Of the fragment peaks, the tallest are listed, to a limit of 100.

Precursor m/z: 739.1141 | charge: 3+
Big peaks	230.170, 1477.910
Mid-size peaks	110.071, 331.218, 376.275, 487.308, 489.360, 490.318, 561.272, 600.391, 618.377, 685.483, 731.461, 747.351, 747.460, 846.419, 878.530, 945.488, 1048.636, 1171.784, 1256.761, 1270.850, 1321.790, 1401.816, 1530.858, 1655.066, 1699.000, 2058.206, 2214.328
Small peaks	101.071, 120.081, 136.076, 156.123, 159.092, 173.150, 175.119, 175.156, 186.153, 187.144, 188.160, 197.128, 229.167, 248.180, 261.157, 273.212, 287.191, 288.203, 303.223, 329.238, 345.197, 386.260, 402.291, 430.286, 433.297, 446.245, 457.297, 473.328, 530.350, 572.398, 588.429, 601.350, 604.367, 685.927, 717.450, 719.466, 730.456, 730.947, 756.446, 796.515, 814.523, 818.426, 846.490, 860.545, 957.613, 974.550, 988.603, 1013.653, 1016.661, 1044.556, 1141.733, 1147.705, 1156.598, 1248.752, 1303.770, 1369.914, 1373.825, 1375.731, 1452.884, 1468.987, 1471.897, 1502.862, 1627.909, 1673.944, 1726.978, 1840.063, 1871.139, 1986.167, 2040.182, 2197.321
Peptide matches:
* [TMT6plex]-DTDWVVVK[TMT6plex]EPVIK[TMT6plex] (0.99)
PTMs: a TMT 6/10/11-plex tag on the N-terminus, a TMT 6/10/11-plex tag on K8 and a TMT 6/10/11-plex tag on K13 | Theoretical neutral mass: 2214.3232 Da | Bond coverage: 12 of 12 | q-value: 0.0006 | From protein: Phosphatidylinositol 4-kinase type 2-alpha (PI4K2A, Q9BTU6) | Residues: 329-341 | Taxon: Homo sapiens | Measured neutral mass: 2214.320 Da | Stretches of unproven order: none
Peaks accounted for: cleaved tag 230.170 | b3 561.272 | y4 685.483 | y1 376.275 | b9 1530.858 | b5 846.419 | b8 1401.816 | b4 747.351 | b6 945.488 | y10 1655.066 | y6 1171.784 | y2 489.360 | y7 1270.850 | b1 345.197 | a9 1502.862 | y5 814.523 | b7 1044.556 | b11 1726.978 | y5-H2O 796.515 | b10 1627.909 | a8 1373.825 | y9 1468.987 | imm. W 159.092 | b12 1840.063 | y12 1871.139 | b2 446.245 | y8 1369.914 | a5 818.426 | y3 588.429

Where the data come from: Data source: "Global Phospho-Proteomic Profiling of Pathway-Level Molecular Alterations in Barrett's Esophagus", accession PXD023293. The analysed material came from Homo sapiens. Sample details: material: esophageal biopsy; multiplexed: Barrett's esophagus, paired adjacent normal and non-Barrett's control biopsies. Digest: trypsin. The mass spectrometer used for acquisition was Q Exactive HF-X. These are deconvoluted peaks, so an ion of higher charge, the precursor included, can appear at its 1+ m/z.